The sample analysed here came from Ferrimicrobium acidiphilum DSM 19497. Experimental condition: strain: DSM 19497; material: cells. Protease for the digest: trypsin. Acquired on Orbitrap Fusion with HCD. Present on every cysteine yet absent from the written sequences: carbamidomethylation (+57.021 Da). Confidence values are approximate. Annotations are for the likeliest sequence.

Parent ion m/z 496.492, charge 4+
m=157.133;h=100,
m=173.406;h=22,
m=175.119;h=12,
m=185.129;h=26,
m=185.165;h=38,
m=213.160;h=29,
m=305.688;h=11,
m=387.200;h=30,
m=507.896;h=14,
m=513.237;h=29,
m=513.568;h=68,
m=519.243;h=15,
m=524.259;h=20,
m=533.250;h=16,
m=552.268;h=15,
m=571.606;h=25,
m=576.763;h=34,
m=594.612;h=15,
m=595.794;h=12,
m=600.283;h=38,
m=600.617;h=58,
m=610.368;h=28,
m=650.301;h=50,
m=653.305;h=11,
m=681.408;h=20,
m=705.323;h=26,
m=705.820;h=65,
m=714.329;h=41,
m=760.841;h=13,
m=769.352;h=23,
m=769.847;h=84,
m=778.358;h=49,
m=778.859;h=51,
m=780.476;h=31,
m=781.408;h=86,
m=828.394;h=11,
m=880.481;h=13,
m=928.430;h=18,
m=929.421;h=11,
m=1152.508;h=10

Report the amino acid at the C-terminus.
R = arginine.

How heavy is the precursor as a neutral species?
A neutral mass of 1981.939 Da follows from (m/z − 1.00728) × 4.

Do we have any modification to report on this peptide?
No modification to report.

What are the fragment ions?
a2 = 157.133, y1 = 175.119, b2 = 185.129, y3 = 387.200, y12+++ = 519.243, y4 = 524.259, y8++ = 533.250, y13+++ = 552.268, y9++ = 576.763, y15+++ = 600.283, y15+++ M+1 = 600.617, y10++ = 650.301, y5 = 653.305, y11-H2O++ = 705.323, y11-NH3++ = 705.820, y11++ = 714.329, y12-H2O++ = 769.352, y12-NH3++ = 769.847, y12++ = 778.358, y12++ M+1 = 778.859, y7 = 928.430, y9 = 1152.508

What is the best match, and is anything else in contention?
1. ALSGVQQFSHFQEHPDR - 99%

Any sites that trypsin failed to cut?
The peptide contains none.

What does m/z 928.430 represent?
m/z 928.430 = y7; the last 7 residues (FQEHPDR), charge 1+.

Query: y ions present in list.
y1, y3, y4, y5, y7, y8, y9, y10, y11, y12, y13 and y15.

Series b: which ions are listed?
b2.